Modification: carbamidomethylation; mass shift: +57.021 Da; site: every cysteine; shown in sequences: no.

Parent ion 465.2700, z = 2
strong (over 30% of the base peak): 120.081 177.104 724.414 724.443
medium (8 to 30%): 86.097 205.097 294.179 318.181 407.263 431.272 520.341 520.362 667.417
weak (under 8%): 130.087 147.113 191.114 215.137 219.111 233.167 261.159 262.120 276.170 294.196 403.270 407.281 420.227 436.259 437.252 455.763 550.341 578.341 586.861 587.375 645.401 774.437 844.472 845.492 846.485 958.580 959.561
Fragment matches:
m/z 86.097: imm L/I
m/z 120.081: imm F
m/z 130.087: y1-17
m/z 147.113: y1
m/z 177.104: a2
m/z 205.097: b2
m/z 233.167: int. FI-28
m/z 261.159: int. FI
m/z 262.120: b3
m/z 276.170: y2-18
m/z 294.179: y2
m/z 318.181: int. GFI
m/z 407.263: y3
m/z 436.259: y7^2
m/z 455.763: prec-18^2
m/z 520.341: y4
m/z 667.417: y5
m/z 724.443: y6
Suggested sequence: GFGFILFK via the M+1 peak (confidence 90%)
Modified residues: none
Monoisotopic mass: 927.5218 Da
Intensity explained: 66%

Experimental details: Sample: Homo sapiens. Recorded for this sample: material: induced pluripotent stem cells; strain: 32R1-P32. The digest was prepared with trypsin. Note that the instrument was TripleTOF 5600.